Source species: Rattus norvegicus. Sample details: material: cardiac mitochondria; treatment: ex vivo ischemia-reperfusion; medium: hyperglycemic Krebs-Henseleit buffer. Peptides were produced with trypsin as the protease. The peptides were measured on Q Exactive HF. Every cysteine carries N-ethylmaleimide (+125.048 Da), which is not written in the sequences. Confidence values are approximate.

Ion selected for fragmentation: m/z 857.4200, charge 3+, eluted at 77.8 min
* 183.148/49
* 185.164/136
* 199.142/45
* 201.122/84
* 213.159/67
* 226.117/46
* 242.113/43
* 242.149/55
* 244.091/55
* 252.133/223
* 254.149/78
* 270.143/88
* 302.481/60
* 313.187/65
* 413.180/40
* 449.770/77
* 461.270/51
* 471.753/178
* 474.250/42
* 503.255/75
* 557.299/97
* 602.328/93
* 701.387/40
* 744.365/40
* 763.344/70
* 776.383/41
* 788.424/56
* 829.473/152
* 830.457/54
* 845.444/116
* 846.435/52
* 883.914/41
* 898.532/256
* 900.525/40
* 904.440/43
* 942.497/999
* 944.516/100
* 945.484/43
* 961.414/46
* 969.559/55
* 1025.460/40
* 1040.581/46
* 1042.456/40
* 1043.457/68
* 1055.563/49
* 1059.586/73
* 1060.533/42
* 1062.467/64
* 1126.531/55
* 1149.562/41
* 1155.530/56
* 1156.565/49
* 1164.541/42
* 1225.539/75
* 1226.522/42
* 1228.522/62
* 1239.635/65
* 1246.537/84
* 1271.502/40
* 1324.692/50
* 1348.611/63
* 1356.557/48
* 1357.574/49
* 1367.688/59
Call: ICAFNTEGVGEPATIPGSVVAQER 90%
Modified residues: only the fixed ones
Molecular formula: C111H176N30O38S
Calculated monoisotopic mass: 2569.2483 Da
Share of listed intensity explained: 43%
Bond coverage: 9 of 23
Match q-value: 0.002
From protein: Titin (Ttn, A0A8I5ZUN3)
Protein positions: 25403-25426
Taxon: Rattus norvegicus
Observed mass: 2569.238 Da
Peak identities:
y9: 942.497
y4(2+): 252.133
y9(2+): 471.753
y8: 845.444
y5: 602.328
internal PAT: 270.143
b11: 1246.537
y4: 503.255
b9-NH3: 1043.457
b11-H2O: 1228.522
y7: 788.424
b8: 961.414
internal VV: 199.142
internal PGS: 242.113
b9-H2O: 1042.456
b3: 413.180
y6: 701.387